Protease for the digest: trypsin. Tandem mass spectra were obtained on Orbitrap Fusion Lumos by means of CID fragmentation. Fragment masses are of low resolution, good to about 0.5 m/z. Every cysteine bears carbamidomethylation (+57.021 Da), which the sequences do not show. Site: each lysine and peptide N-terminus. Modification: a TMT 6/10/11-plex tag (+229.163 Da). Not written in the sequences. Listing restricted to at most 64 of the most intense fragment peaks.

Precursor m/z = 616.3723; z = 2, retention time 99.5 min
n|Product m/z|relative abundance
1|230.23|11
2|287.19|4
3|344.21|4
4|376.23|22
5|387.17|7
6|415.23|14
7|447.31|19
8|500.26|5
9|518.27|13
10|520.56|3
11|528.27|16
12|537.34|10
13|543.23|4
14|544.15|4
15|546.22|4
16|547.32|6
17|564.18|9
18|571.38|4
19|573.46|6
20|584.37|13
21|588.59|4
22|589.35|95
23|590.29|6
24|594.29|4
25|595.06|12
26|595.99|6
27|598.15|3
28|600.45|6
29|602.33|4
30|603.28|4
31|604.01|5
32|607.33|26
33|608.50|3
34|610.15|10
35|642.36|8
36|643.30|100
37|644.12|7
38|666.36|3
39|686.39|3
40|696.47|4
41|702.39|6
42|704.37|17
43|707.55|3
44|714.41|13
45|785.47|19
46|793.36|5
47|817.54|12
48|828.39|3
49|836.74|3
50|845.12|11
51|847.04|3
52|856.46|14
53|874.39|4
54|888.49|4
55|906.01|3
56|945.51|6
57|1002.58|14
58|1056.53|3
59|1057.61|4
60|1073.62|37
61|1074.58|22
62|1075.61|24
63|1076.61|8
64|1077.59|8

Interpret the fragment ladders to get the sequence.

Charge 2+ and m/z 616.3723 put the neutral mass of the precursor at 1230.730 Da.

Stepping through the y ions from the C-terminus, beginning from water plus a proton (19.018):
y1 376.23: +357.21 = K(+229.16)
y2 447.31: +71.08 = A
y3 518.27: +70.96 = A
y4 589.35: +71.08 = A
y5 704.37: +115.02 = D
y6 817.54: +113.17 = L/I
y7 888.49: +70.95 = A
y8 945.51: +57.02 = G
Difference between MH+ and the last y ion: 286.23 = G with the terminal +229.16

b ladder from the N-terminus, baseline proton = 1.007:
b1 287.19: +286.18 = G with the terminal +229.16
b2 344.21: +57.02 = G
b3 415.23: +71.02 = A
b4 528.27: +113.04 = L/I
b5 643.30: +115.03 = D
b6 714.41: +71.11 = A
b7 785.47: +71.06 = A
b8 856.46: +70.99 = A
From the final b ion to the full peptide (MH+, water subtracted): 357.27 = K(+229.16)

Answer: the peptide is GGALDAAAK, with calculated mass 1230.734 Da. The ladders do not distinguish L from I.

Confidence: 99%
Identified fragments: {"376.23": "y1", "447.31": "y2", "518.27": "y3", "589.35": "y4", "704.37": "y5", "817.54": "y6", "888.49": "y7", "945.51": "y8", "287.19": "b1", "344.21": "b2", "415.23": "b3", "528.27": "b4", "643.30": "b5", "714.41": "b6", "785.47": "b7", "856.46": "b8", "571.38": "y4-H2O", "387.17": "a3", "607.33": "precursor-H2O++", "590.29": "y4 isotope", "644.12": "b5 isotope"}